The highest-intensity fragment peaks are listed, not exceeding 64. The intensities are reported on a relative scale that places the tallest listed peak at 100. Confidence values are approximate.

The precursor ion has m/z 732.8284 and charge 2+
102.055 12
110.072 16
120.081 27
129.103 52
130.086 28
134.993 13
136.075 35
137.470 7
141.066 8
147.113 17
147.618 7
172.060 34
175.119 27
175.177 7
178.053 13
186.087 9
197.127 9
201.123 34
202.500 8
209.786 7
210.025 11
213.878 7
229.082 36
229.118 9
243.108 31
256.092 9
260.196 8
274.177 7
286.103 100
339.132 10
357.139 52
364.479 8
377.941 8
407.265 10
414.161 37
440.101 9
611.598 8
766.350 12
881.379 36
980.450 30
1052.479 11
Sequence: [+42.0106]-EGGAGAVDEDDFIK
Match confidence: 99%
Modified residues: acetylation on the N-terminus; Chemical formula: C62H93N15O26; Explained intensity: 66%; Bonds covered: 11 of 13; Protein match: CLIP-associating protein 2 (CLASP2, O75122); Position in protein: 59-72; Observed mass: 1463.642 Da
Peak identities:
102.055: imm(E)
120.081: imm(F)
129.103: y1-H2O
130.086: y1-NH3
147.113: y1
172.060: b1
186.087: internal GGA
229.082: b2
243.108: internal GGAG
260.196: y2
286.103: b3
339.132: b4-H2O
357.139: b4
407.265: y3
414.161: b5
766.350: y6
881.379: y7
980.450: y8

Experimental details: The sample was taken from Homo sapiens. Experimental condition: run type: fraction series; material: post-mortem brain tissue; clinical group: dementia; fraction: ERLIC fraction 21. Enzymatic digestion was performed using trypsin. Fragment ions were generated by HCD.